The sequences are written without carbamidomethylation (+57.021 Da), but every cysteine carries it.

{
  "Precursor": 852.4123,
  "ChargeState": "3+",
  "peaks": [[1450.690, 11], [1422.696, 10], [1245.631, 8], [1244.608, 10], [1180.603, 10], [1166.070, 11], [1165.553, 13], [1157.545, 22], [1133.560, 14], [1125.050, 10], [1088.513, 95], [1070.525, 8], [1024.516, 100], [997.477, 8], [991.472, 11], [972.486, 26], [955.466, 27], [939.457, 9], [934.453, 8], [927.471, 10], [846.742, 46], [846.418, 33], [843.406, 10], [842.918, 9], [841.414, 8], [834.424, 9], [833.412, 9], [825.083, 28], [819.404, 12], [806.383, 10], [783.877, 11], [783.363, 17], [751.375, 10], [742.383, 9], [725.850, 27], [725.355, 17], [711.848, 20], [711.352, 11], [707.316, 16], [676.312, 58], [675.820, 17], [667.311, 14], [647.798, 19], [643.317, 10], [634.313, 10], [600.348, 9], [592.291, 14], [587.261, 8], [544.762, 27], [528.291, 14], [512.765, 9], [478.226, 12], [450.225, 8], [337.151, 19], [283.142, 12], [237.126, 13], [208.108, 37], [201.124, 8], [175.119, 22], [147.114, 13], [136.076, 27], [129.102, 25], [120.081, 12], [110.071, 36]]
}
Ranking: {"QPQFISRDW(ox)HGVPGQVDAAM(ox)AGR": "less likely"}
Neutral mass: 2554.215 Da
Fragment matches: {"imm(H)": 110.071, "imm(F)": 120.081, "y1": 175.119, "int IS": 201.124, "b2-18": 208.108, "int PGQ": 283.142, "b3-17": 337.151, "b8-17(2+)": 478.226, "y11-64(2+)": 512.765, "y6-64": 528.291, "y11(2+)": 544.762, "y6": 592.291, "y7-64": 643.317, "b10-17(2+)": 647.798, "b11-18(2+)": 675.820, "b11-17(2+)": 676.312, "y7": 707.316, "b12-18(2+)": 725.355, "b12-17(2+)": 725.850, "y8-64": 742.383, "y15-18(2+)": 783.363, "y8": 806.383, "prec-18(3+)": 846.418, "prec-17(3+)": 846.742, "y10-64": 927.471, "y9": 934.453, "b8-17": 955.466, "b8": 972.486, "y10": 991.472, "y11-64": 1024.516, "y11-18": 1070.525, "y11": 1088.513, "y21-64(2+)": 1133.560, "b9-17": 1157.545, "y21(2+)": 1165.553, "y13-64": 1180.603, "y13": 1244.608, "b12-17": 1450.690}

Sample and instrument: Sample species: Homo sapiens. Sample conditions: material: integrin adhesion complexes from keratinocytes; time: 72 h culture; extract: DTBP-crosslinked integrin adhesion complex isolation, in-gel trypsin digestion. The protease used was trypsin. Instrument of acquisition: Q Exactive HF.